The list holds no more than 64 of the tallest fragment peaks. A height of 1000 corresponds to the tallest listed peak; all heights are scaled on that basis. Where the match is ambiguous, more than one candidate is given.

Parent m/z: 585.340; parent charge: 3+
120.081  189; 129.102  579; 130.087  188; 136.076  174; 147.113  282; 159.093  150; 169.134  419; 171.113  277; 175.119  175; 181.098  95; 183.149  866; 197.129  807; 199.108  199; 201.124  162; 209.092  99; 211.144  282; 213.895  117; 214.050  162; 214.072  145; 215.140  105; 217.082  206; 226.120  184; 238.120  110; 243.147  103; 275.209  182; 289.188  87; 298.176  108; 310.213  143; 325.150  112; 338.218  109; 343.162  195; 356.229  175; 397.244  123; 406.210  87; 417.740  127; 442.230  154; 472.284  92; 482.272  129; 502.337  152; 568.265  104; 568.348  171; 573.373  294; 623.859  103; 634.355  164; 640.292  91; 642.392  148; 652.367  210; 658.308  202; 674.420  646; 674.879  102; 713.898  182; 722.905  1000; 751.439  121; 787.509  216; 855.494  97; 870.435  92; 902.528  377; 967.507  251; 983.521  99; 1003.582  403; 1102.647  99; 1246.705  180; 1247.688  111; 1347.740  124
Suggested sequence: VPIPTGSVTDLTANLKK
How sure: confident
Modified residues: none; Elemental formula: C78H136N20O25; Theoretical neutral mass: 1752.9985 Da; Explained intensity: 73%; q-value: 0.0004; Precursor neutral mass: 1752.998 Da
Identified fragments:
* 129.102 = y1-H2O
* 130.087 = y1-NH3
* 147.113 = y1
* 169.134 = a2
* 171.113 = internal PT-CO
* 181.098 = internal PT-H2O
* 183.149 = internal PI-CO
* 197.129 = b2
* 199.108 = internal PT
* 201.124 = internal VT
* 211.144 = internal PI
* 215.140 = internal LT
* 217.082 = internal TD
* 275.209 = y2
* 310.213 = b3
* 343.162 = internal PTGS
* 356.229 = internal NLK
* 442.230 = internal PTGSV
* 482.272 = y14 3+
* 502.337 = y4
* 573.373 = y5
* 623.859 = y12 2+
* 634.355 = b7-H2O
* 652.367 = b7
* 674.420 = y6
* 713.898 = y14-H2O 2+
* 722.905 = y14 2+
* 751.439 = b8
* 787.509 = y7
* 902.528 = y8
* 967.507 = b10
* 1003.582 = y9
* 1102.647 = y10
* 1246.705 = y12
* 1347.740 = y13

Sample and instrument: Enzyme used for proteolysis: trypsin. Acquisition: HCD on Q Exactive HF.